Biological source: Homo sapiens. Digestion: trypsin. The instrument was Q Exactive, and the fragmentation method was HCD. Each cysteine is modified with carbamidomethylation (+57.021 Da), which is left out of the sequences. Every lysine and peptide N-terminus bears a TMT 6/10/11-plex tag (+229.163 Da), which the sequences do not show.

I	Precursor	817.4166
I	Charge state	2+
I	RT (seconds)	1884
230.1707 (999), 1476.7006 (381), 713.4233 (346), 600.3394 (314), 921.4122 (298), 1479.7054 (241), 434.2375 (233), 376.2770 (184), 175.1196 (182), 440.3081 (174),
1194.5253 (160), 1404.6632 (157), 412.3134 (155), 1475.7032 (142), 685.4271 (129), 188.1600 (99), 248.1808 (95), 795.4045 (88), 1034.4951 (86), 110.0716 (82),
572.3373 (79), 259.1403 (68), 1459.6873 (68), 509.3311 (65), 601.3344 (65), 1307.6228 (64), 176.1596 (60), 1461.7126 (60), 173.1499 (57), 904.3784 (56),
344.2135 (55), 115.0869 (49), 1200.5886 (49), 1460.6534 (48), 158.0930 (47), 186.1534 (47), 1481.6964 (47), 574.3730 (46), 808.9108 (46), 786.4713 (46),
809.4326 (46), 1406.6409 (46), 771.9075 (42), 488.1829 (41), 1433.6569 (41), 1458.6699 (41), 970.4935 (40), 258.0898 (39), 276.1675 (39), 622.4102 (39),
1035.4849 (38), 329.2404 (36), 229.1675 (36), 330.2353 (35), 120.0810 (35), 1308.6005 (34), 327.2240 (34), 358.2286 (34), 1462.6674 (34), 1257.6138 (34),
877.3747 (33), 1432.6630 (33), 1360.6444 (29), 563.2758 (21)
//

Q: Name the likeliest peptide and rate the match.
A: PICLPCTEGTTR
Confidence: confident, 99%

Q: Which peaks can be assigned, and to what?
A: 158.0930 y1-NH3, 175.1196 y1, 230.1707 intact tag, 259.1403 y2-NH3, 276.1675 y2, 327.2240 b1, 412.3134 a2, 434.2375 y4, 440.3081 b2, 488.1829 int(PCTE), 563.2758 y5, 600.3394 b3, 685.4271 a4, 713.4233 b4, 808.9108 p-NH3 2+, 904.3784 y8-NH3, 921.4122 y8, 1034.4951 y9, 1194.5253 y10, 1200.5886 b8, 1257.6138 b9, 1307.6228 y11

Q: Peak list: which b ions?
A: b1, b2, b3, b4, b8 and b9.

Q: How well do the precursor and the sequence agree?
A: The calculated m/z is 817.4156, so the error is +1.2 ppm.

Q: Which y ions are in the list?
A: y1, y2, y4, y5, y8, y9, y10 and y11.